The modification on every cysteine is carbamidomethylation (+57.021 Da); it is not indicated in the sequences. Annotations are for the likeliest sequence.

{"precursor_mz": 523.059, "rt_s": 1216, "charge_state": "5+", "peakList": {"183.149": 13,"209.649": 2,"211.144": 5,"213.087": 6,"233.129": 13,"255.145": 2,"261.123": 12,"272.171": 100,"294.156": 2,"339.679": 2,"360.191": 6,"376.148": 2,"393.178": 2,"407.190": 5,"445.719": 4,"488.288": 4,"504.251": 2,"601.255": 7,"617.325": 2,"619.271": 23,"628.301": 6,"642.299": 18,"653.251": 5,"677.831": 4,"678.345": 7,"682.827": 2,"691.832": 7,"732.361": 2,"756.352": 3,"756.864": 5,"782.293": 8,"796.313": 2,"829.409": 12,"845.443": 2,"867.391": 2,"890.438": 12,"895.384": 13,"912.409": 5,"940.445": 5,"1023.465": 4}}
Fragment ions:
183.149	internal-PL-CO
211.144	internal-PL
213.087	internal-PD
233.129	internal-PY-CO
255.145	y2-NH3
261.123	internal-PY
272.171	y2
294.156	b3
339.679	y5++
360.191	internal-PYV
376.148	internal-PDY
407.190	internal-DYK
445.719	y7++
488.288	internal-KPYV
619.271	internal-PDYKD
642.299	b11++
653.251	b6
682.827	b12-H2O++
691.832	b12++
756.352	b13++
782.293	b7
890.438	y7
895.384	b8
1023.465	b9
Suggested sequence: VGHEDDELKPYVEPLPDYKDPR (99%)
Chemical formula: C117H175N29O39 | Calculated monoisotopic mass: 2610.2602 Da | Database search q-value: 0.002 | Species: Homo sapiens | Specificity: one end was not made by the enzyme | Residues the ladder does not order: V1-H3, E4-D6, P10-Y11, P14-L15, P16-D17, Y18-D20, P21-R22

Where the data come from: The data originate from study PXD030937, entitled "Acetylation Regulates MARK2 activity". The sample is from Homo sapiens. Sample conditions: strain: 293A; material: immunopurified MARK2 gel band from transfected cells; genotype: MARK2-K82R (kinase inactive) overexpression. Proteolysis was carried out with trypsin. Run on Q Exactive HF, fragmented with HCD.